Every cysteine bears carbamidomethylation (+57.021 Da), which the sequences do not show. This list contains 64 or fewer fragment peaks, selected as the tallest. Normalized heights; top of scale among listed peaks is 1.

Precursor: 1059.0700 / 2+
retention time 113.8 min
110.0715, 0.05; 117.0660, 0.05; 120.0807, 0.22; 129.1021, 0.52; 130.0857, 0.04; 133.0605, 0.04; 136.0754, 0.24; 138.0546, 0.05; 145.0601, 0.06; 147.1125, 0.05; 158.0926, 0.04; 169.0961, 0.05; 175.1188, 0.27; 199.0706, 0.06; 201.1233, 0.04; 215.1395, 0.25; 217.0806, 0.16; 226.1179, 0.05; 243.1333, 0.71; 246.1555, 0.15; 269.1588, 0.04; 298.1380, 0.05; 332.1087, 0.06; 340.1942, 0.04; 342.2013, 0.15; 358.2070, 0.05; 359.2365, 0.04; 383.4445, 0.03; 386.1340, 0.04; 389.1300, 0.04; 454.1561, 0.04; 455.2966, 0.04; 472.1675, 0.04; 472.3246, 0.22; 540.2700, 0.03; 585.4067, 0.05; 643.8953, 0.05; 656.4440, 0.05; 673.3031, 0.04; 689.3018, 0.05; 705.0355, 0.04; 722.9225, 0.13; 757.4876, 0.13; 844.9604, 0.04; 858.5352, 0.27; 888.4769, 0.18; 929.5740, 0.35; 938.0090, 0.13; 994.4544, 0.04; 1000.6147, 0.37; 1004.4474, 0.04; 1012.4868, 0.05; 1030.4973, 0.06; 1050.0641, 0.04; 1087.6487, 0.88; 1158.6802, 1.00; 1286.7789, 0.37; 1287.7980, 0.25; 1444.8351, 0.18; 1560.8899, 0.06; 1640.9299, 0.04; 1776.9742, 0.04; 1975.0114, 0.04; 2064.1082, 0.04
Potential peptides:
- IEVSEDGTKASAATTAILIAR 90%
Mods: none | Molecular formula: C90H157N25O33 | Monoisotopic mass: 2116.1376 Da | Mass error: -5.7 ppm | Explained intensity: 74% | Bond coverage: 17 of 20 | Source protein: Glia-derived nexin (SERPINE2, P07093) | Organism: Homo sapiens | Residues the ladder does not order: I1-E2, E5-D6, G7-T8
Matched peaks:
m/z 158.0926: y1-NH3
m/z 175.1188: y1
m/z 199.0706: internal SE-H2O
m/z 215.1395: a2
m/z 217.0806: internal SE
m/z 243.1333: b2
m/z 246.1555: y2
m/z 332.1087: internal SED
m/z 342.2013: b3
m/z 358.2070: internal GTKA
m/z 359.2365: y3
m/z 389.1300: internal SEDG
m/z 455.2966: y4-NH3
m/z 472.3246: y4
m/z 540.2700: b5-H2O
m/z 585.4067: y5
m/z 643.8953: y13²⁺
m/z 656.4440: y6
m/z 673.3031: b6
m/z 722.9225: y15²⁺
m/z 757.4876: y7
m/z 844.9604: y17²⁺
m/z 858.5352: y8
m/z 888.4769: y18²⁺
m/z 929.5740: y9
m/z 938.0090: y19²⁺
m/z 1000.6147: y10
m/z 1012.4868: b10-H2O
m/z 1030.4973: b10
m/z 1050.0641: p-H2O²⁺
m/z 1087.6487: y11
m/z 1158.6802: y12
m/z 1286.7789: y13
m/z 1444.8351: y15

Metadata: Species of origin: Homo sapiens. Sample details: material: fibroblast cells; treatment: interleukin 1-beta; extract: nuclear protein fraction; method: data-dependent LC-MS/MS, Q Exactive, label-free. Proteins were proteolysed with trypsin. The fragments were produced by HCD.